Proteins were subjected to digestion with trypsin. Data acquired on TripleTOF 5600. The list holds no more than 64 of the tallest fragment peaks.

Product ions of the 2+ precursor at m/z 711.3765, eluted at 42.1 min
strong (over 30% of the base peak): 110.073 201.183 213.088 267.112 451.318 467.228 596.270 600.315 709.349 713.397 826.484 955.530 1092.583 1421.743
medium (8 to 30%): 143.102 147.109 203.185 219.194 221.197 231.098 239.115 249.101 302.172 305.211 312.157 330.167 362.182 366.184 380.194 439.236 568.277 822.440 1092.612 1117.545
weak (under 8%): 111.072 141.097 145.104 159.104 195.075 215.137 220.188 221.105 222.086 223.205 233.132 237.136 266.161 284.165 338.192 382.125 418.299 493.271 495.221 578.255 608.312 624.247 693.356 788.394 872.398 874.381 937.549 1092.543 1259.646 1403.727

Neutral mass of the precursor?
Neutral mass: 1420.738 Da; formula: (m/z − 1.00728) × 2.

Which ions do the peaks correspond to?
1421.743  p
596.270  b5
467.228  b4
110.073  H immonium
713.397  y3
955.530  y5
600.315  y2
451.318  y1
826.484  y4
1092.583  y6
709.349  b6
213.088  b2-H2O
312.157  b3-H2O
822.440  b7
362.182  int(HEI-H2O)
231.098  b2
302.172  a3
305.211  whole tag
330.167  b3
380.194  int(HEI)
568.277  a5
578.255  b5-H2O
237.136  int(VH)

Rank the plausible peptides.
(+42.01)-STVHEILC(+45.99)K(+304.21) (very high)